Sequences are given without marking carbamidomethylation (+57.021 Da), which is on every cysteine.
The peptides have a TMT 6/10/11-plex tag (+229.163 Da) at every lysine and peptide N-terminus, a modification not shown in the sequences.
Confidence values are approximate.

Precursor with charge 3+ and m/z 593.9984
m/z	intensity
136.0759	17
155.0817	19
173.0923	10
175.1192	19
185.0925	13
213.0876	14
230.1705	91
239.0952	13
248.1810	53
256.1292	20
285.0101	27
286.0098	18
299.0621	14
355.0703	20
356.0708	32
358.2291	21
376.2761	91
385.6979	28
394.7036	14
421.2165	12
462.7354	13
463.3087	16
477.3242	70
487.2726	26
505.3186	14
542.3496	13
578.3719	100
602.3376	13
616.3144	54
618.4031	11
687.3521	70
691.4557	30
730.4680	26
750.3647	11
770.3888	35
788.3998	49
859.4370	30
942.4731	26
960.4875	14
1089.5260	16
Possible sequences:
- QEEATATELTTK: very strong
Mods: only the fixed ones
Elemental formula: C70[13C]8H132N16[15N]2O28
Error: +3.7 ppm
Bonds covered: 11 of 11
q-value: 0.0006
Precursor neutral mass: 1778.973 Da
Residues whose order the peaks leave open: none
Peak annotations:
578.3719,y3
376.2761,y1
230.1705,cleaved tag
687.3521,b4
477.3242,y2
616.3144,b3
788.3998,b5
770.3888,b5-18
859.4370,b6
691.4557,y4
942.4731,b7-18
487.2726,b2
358.2291,b1
155.0817,int(AT-18)
1089.5260,b8
960.4875,b7
173.0923,int(AT)

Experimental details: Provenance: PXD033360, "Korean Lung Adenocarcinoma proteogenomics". Sampled organism(s): Homo sapiens. The sample: material: lung tissue; clinical group: never-smoker lung adenocarcinoma without EGFR or ALK alteration; extract: tryptic peptides, high-pH reversed-phase fraction, global proteome; fraction: 10. The digest was prepared with trypsin. Fragment spectra were generated by HCD and measured on Q Exactive.